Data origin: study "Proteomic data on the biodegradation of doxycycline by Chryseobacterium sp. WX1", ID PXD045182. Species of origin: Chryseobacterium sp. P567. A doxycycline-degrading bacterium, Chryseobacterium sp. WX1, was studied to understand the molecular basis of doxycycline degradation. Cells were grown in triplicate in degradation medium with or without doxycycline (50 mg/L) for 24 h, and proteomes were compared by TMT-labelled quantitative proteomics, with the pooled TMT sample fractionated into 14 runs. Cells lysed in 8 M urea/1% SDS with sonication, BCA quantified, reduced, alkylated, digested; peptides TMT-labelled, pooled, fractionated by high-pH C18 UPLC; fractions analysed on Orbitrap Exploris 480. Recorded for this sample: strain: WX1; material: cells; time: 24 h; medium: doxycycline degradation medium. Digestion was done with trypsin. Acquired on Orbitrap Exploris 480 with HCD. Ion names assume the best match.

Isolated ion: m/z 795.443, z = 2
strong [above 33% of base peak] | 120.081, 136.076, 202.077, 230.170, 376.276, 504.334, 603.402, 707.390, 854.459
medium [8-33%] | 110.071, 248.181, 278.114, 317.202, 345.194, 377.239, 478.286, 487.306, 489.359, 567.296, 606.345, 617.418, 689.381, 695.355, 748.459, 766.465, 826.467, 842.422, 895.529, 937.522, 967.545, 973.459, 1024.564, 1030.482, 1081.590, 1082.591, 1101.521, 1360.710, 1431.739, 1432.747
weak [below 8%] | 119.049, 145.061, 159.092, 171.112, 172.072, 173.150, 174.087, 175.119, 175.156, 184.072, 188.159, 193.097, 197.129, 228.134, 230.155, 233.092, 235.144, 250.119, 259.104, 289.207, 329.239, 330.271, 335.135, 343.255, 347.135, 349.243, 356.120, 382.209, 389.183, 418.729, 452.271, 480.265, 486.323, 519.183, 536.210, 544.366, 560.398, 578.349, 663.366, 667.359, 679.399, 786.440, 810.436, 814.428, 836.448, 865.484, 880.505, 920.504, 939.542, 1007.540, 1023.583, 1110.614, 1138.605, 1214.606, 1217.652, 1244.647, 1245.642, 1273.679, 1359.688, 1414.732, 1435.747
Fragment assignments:
120.081 → F immonium
136.076 → Y immonium
230.170 → whole tag
289.207 → a1
317.202 → b1
376.276 → y1
452.271 → a2
480.265 → b2
489.359 → y2
560.398 → y3
567.296 → b3
617.418 → y4
667.359 → a4
695.355 → b4
748.459 → y5
786.440 → precursor-H2O++
814.428 → a5
842.422 → b5
895.529 → y6
973.459 → b6
1023.583 → y7
1030.482 → b7
1101.521 → b8
1110.614 → y8
1214.606 → b9
1273.679 → y9
Assignment: (+229.16)-SYSQFMGALK(+229.16) (near certain, 99%)
Chemical formula: C67[13C]8H118N14[15N]2O19S | Theoretical neutral mass: 1588.8689 Da | Intensity explained: 40% | Cleavages seen: 9 of 9 | Neutral mass: 1588.871 Da | Residues the ladder does not order: none